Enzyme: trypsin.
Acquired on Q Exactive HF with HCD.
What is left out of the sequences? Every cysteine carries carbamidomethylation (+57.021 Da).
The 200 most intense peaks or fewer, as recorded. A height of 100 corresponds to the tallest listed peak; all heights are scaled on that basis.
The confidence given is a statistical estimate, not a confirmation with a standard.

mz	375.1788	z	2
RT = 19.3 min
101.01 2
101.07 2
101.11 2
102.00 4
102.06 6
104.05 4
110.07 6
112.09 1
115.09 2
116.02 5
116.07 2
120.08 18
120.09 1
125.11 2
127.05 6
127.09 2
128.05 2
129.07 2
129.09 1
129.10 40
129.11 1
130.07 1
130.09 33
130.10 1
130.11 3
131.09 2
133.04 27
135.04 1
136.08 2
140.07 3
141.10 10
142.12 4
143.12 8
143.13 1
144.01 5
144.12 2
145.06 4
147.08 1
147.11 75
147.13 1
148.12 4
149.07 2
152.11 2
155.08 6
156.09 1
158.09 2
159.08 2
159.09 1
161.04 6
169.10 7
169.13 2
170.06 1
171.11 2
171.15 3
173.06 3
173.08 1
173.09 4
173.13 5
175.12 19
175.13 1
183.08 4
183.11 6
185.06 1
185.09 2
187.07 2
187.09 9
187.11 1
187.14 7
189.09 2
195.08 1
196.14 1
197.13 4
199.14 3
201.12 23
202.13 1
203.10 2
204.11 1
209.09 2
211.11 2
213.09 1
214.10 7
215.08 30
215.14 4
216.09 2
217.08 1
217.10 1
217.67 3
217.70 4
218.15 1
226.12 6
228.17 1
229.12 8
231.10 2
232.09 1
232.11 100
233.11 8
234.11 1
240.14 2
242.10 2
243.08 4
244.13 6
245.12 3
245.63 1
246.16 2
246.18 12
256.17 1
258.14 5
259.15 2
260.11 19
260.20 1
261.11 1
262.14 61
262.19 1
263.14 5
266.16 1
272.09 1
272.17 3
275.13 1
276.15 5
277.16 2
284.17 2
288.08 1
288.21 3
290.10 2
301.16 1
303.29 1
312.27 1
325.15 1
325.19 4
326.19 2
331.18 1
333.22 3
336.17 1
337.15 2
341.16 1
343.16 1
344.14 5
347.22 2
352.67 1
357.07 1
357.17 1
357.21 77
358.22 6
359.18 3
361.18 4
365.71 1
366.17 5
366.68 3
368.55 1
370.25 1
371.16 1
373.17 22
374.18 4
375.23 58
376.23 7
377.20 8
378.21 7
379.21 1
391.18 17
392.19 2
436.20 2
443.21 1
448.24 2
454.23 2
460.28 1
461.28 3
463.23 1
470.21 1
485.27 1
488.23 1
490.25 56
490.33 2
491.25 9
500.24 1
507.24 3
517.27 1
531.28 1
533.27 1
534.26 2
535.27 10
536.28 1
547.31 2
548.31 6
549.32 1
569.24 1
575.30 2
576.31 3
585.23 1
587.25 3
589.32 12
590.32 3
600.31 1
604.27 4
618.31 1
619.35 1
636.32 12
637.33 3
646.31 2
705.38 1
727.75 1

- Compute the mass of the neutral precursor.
  Subtract 1.00728 from the m/z and multiply the result by 2: 748.343 Da.

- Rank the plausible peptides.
  - MAGVEDK (90%)

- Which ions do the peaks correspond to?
  101.07 -> int. AG-28, 101.11 -> immonium K, 102.06 -> immonium E, 104.05 -> immonium M, 129.07 -> int. AG, 129.10 -> y1-18, 130.09 -> y1-17, 131.09 -> y1-17 iso1, 147.11 -> y1, 148.12 -> y1 iso1, 201.12 -> int. VE-28, 202.13 -> int. VE-28 iso1, 211.11 -> int. VE-18, 229.12 -> int. VE, 232.11 -> a3, 233.11 -> a3 iso1, 242.10 -> b3-18, 244.13 -> y2-18, 245.12 -> y2-17, 245.63 -> y4^2, 260.11 -> b3, 261.11 -> b3 iso1, 262.14 -> y2, 263.14 -> y2 iso1, 331.18 -> a4, 341.16 -> b4-18, 344.14 -> int. VED, 359.18 -> b4, 366.17 -> parent-18^2, 366.68 -> parent-18^2 iso1, 373.17 -> y3-18, 374.18 -> y3-18 iso1, 391.18 -> y3, 392.19 -> y3 iso1, 470.21 -> b5-18, 490.25 -> y4, 491.25 -> y4 iso1, 585.23 -> b6-18, 618.31 -> y6

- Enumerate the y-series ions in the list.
  y1, y2, y3, y4 and y6.

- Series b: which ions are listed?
  b3 and b4.

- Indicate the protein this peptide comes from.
  Dynein axonemal heavy chain 6 (DNAH6, Q9C0G6), residues 2492 to 2498.

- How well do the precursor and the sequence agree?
  +0.7 ppm, based on a calculated m/z of 375.1785.